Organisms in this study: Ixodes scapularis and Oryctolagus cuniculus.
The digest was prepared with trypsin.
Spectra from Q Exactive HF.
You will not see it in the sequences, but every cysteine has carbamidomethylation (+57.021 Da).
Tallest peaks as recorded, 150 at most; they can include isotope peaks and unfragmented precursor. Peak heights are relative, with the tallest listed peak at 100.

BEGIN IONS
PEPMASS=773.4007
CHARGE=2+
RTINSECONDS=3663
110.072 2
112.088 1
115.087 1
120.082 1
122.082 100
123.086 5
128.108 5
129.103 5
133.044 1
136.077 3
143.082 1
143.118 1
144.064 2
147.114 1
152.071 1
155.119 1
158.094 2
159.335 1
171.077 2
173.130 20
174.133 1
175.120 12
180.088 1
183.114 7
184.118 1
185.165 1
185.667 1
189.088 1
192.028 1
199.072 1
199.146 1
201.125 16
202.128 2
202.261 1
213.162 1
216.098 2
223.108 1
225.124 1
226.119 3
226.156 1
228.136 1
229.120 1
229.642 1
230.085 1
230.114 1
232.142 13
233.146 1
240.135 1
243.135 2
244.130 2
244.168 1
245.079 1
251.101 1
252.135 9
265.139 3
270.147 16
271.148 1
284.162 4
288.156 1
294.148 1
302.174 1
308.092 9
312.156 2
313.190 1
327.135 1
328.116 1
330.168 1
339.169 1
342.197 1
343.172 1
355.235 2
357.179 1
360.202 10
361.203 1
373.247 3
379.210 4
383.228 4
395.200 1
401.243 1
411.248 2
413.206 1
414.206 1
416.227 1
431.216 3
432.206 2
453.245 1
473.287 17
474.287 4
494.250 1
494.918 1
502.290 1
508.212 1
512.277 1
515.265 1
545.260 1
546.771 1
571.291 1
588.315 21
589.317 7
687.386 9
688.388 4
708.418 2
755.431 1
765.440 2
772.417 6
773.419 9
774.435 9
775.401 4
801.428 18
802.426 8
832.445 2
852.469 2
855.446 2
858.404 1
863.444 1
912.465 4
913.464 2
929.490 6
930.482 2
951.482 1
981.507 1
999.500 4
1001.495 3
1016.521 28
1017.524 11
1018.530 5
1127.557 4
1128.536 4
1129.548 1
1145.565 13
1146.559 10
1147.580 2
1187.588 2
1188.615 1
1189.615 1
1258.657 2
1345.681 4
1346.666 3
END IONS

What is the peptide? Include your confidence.
- VTSLESQNVDLQGR [99%]

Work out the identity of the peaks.
112.088: imm(R-NH3), 158.094: y1-NH3, 171.077: internal TS-H2O, 173.130: a2, 174.133: a2 13C, 175.120: y1, 183.114: b2-H2O, 184.118: b2-H2O 13C, 189.088: internal TS, 201.125: b2, 202.128: b2 13C, 216.098: internal SQ, 225.124: internal LE-H2O, 229.120: internal DL, 232.142: y2, 233.146: y2 13C, 243.135: internal LE, 270.147: b3-H2O, 271.148: b3-H2O 13C, 284.162: internal TSL-H2O, 288.156: b3, 302.174: internal TSL, 312.156: internal SLE-H2O, 330.168: internal SLE, 343.172: y3-NH3, 357.179: internal DLQ, 360.202: y3, 361.203: y3 13C, 373.247: a4, 383.228: b4-H2O, 401.243: b4, 431.216: internal TSLE, 473.287: y4, 474.287: y4 13C, 512.277: b5-H2O, 571.291: y5-NH3, 588.315: y5, 589.317: y5 13C, 687.386: y6, 688.388: y6 13C, 801.428: y7, 802.426: y7 13C, 912.465: y8-NH3, 913.464: y8-NH3 13C, 929.490: y8, 999.500: y9-NH3, 1016.521: y9, 1017.524: y9 13C, 1018.530: y9 13C2, 1127.557: y10-H2O, 1128.536: y10-NH3, 1129.548: y10-NH3 13C, 1145.565: y10, 1146.559: y10 13C, 1258.657: y11, 1345.681: y12

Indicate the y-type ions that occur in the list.
y1, y2, y3, y4, y5, y6, y7, y8, y9, y10, y11 and y12.

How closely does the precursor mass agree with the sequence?
Calculation gives m/z 773.3970, hence an error of +4.8 ppm.

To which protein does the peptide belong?
Putative nuclear envelope protein (A0A4D5RI77, Ixodes scapularis), residues 171 to 184; the same sequence is also encoded elsewhere (other genes: 1).